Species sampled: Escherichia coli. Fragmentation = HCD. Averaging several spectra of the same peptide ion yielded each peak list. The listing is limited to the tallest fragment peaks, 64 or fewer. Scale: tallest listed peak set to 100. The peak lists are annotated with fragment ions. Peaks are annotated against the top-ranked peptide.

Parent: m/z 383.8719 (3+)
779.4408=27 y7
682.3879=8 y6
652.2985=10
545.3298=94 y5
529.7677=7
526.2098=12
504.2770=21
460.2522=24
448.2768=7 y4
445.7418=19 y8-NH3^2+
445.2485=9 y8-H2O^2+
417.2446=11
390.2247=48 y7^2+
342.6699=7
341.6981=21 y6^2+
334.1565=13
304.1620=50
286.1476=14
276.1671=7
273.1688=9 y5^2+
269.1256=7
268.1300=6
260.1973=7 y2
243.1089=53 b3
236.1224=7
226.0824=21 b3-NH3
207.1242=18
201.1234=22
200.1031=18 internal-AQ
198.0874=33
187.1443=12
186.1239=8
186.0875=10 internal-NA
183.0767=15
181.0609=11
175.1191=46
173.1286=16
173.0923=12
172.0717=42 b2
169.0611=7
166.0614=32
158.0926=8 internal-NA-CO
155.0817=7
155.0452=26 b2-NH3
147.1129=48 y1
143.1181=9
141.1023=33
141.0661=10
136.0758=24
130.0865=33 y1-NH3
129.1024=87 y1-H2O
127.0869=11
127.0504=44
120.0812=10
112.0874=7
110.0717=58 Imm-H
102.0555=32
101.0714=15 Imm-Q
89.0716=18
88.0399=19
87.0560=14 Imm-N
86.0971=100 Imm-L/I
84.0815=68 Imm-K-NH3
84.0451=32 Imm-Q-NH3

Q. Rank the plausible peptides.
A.
* GNAQPHPSTIK (confidence 99%)